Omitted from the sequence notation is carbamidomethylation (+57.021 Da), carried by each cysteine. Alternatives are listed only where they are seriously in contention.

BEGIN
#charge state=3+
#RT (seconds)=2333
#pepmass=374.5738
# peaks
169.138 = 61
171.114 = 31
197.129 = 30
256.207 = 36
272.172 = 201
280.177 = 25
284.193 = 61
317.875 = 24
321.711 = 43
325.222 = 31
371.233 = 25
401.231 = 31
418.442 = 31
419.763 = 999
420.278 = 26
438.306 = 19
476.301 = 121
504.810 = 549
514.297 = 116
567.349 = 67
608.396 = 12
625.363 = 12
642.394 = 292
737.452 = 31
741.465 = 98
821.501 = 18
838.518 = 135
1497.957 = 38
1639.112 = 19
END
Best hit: LGIPVKLEPR
Est. probability: 0.99
Modifications: none; Formula: C52H92N14O13; Calculated mass: 1120.6968 Da; Error: +2.4 ppm; Bonds covered: 7 of 9; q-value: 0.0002; Source protein: Basement membrane-specific heparan sulfate proteoglycan core protein (Hspg2, Q05793); Position in protein: 2471-2480; Species: Mus musculus
What each peak is:
b2 171.11
int PV 197.13
a3 256.21
y2 272.17
y7^3 280.18
b3 284.19
int PVK 325.22
y6^2 371.23
y7^2 419.76
int IPVK 438.31
y8^2 476.30
y9^2 504.81
y4 514.30
int PVKLE 567.35
y5-NH3 625.36
y5 642.39
y6 741.47
y7-NH3 821.50
y7 838.52

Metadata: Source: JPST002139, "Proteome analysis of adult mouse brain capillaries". The sample originates from Mus musculus. Experimental condition: time: adult. The peptides result from digestion with trypsin. Note that the instrument was TripleTOF 5600.